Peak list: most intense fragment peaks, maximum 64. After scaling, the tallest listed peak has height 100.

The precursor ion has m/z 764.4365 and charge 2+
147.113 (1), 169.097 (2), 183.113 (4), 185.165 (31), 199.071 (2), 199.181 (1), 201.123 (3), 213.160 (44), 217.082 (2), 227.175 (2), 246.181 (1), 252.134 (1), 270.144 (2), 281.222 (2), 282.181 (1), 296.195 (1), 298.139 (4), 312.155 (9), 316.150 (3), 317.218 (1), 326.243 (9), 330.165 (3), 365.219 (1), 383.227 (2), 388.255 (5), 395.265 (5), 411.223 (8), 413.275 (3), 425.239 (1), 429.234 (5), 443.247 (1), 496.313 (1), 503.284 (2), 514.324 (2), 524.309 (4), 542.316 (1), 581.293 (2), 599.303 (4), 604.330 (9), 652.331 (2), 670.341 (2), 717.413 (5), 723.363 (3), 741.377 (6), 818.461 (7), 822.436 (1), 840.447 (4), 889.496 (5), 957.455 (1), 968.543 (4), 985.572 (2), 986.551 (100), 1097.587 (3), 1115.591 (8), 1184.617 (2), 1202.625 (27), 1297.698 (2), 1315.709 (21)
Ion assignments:
147.113 → y1 +K
246.181 → y2 +V
317.218 → y3 +A
388.255 → y4 +A
503.284 → y5 +N[Deamidated]
604.330 → y6 +T
717.413 → y7 +I
818.461 → y8 +T
889.496 → y9 +A
986.551 → y10 +P
1115.591 → y11 +E
1202.625 → y12 +S
1315.709 → y13 +L
213.160 → b2 +VI
326.243 → b3 +L
413.275 → b4 +S
542.316 → b5 +E
968.543 → y10-18
1097.587 → y11-18
1184.617 → y12-18
1297.698 → y13-18
395.265 → b4-18
524.309 → b5-18
185.165 → a2
514.324 → a5
169.097 → internal PA
183.113 → internal LS-18
199.071 → internal SE-18
199.181 → internal IL-28
201.123 → internal LS
217.082 → internal SE
227.175 → internal IL
252.134 → internal PAT-18
270.144 → internal PAT
298.139 → internal EPA
312.155 → internal LSE-18
330.165 → internal LSE
383.227 → internal PATI
443.247 → internal ILSE
599.303 → internal PATITN[Deamidated]
Best hit: VILSEPATITN[Deamidated]AAVK 0.99
Modified residues: deamidation on N11
Formula: C68H118N16O23
Calculated mass: 1526.8556 Da
Precursor mass error: +1.9 ppm
Share of listed intensity explained: 88%
Backbone bonds with an ion: 13 of 14
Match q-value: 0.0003
Protein match: T9SS type B sorting domain-containing protein (Fjoh_4934, A5FA40)
Protein positions: 613-627
Organism: Flavobacterium johnsoniae
Neutral mass: 1526.858 Da

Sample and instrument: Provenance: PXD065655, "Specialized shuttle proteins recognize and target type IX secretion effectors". Origin (species): Flavobacterium johnsoniae. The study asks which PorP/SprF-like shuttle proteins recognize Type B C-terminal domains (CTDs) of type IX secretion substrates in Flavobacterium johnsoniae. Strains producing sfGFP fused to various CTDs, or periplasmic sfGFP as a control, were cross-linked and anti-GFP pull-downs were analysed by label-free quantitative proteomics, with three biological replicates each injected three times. Conditions of this sample: strain: CJ1827 (streptomycin-resistant derivative of ATCC 17061); material: cell lysate; medium: Casitone Yeast Extract (CYE); extract: anti-GFP co-immunoprecipitation after DSSO cross-linking. The protein sample was treated with trypsin for digestion. Instrument | Q Exactive Plus. Note that fragments of known charge are reported as if singly charged.